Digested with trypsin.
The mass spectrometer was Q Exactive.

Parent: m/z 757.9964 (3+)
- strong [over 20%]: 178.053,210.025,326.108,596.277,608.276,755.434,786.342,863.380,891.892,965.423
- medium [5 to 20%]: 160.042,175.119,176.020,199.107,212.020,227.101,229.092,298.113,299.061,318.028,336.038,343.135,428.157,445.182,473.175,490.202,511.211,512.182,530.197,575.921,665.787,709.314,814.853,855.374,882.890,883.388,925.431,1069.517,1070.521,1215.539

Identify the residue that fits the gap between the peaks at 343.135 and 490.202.
The step is 147.067; phenylalanine (F) has residue mass 147.068 and matches it.

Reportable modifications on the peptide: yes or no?
Yep: deamidation on N13.

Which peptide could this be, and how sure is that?
GGGGNFGPGPGSN(+0.98)FRGGSDGYGSGR
Certainty: firm, 99%
Close rivals: -

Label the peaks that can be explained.
y1 175.119
b4 229.092
b5-NH3 326.108
b5 343.135
b6-NH3 473.175
b6 490.202
int PGPGSN(+0.98) 511.211
b7-NH3 530.197
y6 596.277
y12²⁺ 608.276
y13²⁺ 665.787
b16²⁺ 709.314
y16²⁺ 786.342
y17²⁺ 814.853
b11 855.374
y18²⁺ 863.380
y19-H2O²⁺ 882.890
y19-H2O²⁺ iso1 883.388
y19²⁺ 891.892
y20²⁺ 965.423
y12 1215.539

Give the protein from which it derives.
Heterogeneous nuclear ribonucleoproteins A2/B1 (HNRNPA2B1, P22626, Homo sapiens), residues 214 to 238 (other genes whose proteins hold it: 1).

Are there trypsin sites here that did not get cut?
Total missed: 1 (after R15).

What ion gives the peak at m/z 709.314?
m/z 709.314: b16²⁺, the first 16 residues (GGGGNFGPGPGSNFRG), charge 2+.